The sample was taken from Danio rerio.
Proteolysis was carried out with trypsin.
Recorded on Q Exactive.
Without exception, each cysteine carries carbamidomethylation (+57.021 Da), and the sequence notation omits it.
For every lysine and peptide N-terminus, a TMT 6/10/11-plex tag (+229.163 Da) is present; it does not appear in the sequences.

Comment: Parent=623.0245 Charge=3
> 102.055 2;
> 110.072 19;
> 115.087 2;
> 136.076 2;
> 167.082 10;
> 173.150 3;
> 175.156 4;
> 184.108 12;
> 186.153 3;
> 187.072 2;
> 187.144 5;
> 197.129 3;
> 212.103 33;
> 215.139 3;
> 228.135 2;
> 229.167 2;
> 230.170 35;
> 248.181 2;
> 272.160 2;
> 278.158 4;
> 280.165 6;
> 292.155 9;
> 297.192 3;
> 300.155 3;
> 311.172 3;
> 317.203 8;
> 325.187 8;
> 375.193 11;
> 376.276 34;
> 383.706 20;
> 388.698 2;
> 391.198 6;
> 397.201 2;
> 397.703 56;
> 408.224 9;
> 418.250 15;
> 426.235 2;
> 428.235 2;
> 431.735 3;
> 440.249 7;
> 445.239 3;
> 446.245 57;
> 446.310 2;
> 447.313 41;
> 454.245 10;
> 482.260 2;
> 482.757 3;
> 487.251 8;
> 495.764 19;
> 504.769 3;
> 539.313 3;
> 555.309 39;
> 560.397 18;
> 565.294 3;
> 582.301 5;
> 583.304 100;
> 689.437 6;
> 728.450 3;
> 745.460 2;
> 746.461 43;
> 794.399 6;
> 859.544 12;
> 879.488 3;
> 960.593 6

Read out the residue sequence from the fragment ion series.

Precursor: m/z 623.0245; charge: 3+; neutral mass: 1866.052 Da.

y ions read from the C-terminal end; the starting point is water plus a proton (19.018):
y1 376.276: +357.258 = K(+229.16)
y2 447.313: +71.037 = A
y3 560.397: +113.084 = L/I
y4 689.437: +129.040 = E
y5 746.461: +57.024 = G
y6 859.544: +113.083 = L/I
y7 960.593: +101.049 = T
Last y ion to whole peptide (MH+): 906.47 = an unresolved gap

In the b series, reading runs from the N-terminus and begins at a proton (1.007):
b1 317.203: +316.196 = S with the terminal +229.16
b2 446.245: +129.042 = E
b3 583.304: +137.059 = H
b5 794.399: +211.095 = possibly N + P (order not shown)

From b 794.399, y 960.593 and the neutral mass: 113.07 = L/I

Reading, N- to C-terminus: SEH(211.095 Da)LTLGELAK (unresolved stretches are given as masses). L stands for leucine or isoleucine, which have the same mass.

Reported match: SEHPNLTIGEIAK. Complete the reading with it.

PN accounts for the 211.095 gap (calc. 211.096).
Peptide mass: 1866.062 Da (calculated).

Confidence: 0.99
Ion assignments: 376.276 y1, 447.313 y2, 560.397 y3, 689.437 y4, 746.461 y5, 859.544 y6, 960.593 y7, 317.203 b1, 446.245 b2, 583.304 b3, 292.155 b3++, 794.399 b5, 397.703 b5++, 454.245 b6++, 504.769 b7++, 728.450 y5-H2O, 428.235 b2-H2O, 565.294 b3-H2O, 388.698 b5-H2O++, 445.239 b6-H2O++, 495.764 b7-H2O++, 418.250 a2, 555.309 a3, 184.108 internal PN-CO, 187.072 internal GE, 187.144 internal LT-CO, 197.129 internal LT-H2O, 212.103 internal PN, 215.139 internal LT, 228.135 internal NL, 272.160 internal TIG, 300.155 internal IGE, 325.187 internal PNL, 426.235 internal PNLT, 102.055 imm. E, 110.072 imm. H, 230.170 whole tag